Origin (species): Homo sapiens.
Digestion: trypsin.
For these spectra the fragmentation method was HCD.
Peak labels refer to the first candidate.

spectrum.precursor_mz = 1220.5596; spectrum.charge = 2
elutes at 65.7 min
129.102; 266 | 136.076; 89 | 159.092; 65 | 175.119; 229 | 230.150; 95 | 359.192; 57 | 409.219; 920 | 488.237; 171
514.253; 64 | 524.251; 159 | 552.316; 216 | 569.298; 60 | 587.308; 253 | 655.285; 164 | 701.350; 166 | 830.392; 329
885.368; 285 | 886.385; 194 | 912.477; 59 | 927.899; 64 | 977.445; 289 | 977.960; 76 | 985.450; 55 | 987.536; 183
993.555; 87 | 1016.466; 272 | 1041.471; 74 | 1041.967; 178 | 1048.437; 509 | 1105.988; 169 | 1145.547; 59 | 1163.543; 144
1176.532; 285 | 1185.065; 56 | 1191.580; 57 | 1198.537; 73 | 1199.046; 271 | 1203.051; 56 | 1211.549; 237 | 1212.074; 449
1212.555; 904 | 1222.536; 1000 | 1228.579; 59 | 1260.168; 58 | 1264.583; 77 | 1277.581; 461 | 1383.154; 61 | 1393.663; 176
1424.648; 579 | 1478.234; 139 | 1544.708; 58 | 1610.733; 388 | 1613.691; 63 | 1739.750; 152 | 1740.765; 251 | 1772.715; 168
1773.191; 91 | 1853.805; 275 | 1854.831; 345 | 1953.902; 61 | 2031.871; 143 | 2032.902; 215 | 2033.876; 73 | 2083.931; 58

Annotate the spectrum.
136.076 Y immonium
159.092 W immonium
175.119 y1
230.150 b2
359.192 b3
409.219 y3
488.237 b4
524.251 y4
569.298 b5-H2O
587.308 b5
655.285 y5
701.350 b6
830.392 b7
885.368 y7
1016.466 b8
1041.471 y16^2
1041.967 y16^2 13C
1048.437 y8
1105.988 y17^2
1145.547 b9-H2O
1163.543 b9
1176.532 y9
1211.549 parent-H2O^2
1264.583 b10
1277.581 y10
1424.648 y11
1610.733 y12
1739.750 y13
1740.765 y13 13C
1853.805 y14
2031.871 b16

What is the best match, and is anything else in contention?
TKEEVNEWFTKYTEMDYAR (confident)

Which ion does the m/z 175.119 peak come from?
m/z 175.119 is due to y1, that is, the last residue (R), charge 1+.

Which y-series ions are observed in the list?
y1, y3, y4, y5, y7, y8, y9, y10, y11, y12, y13, y14, y16 and y17.

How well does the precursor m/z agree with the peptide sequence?
That is an error of -0.3 ppm, since the calculated m/z is 1220.5599.

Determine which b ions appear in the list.
b2, b3, b4, b5, b6, b7, b8, b9, b10 and b16.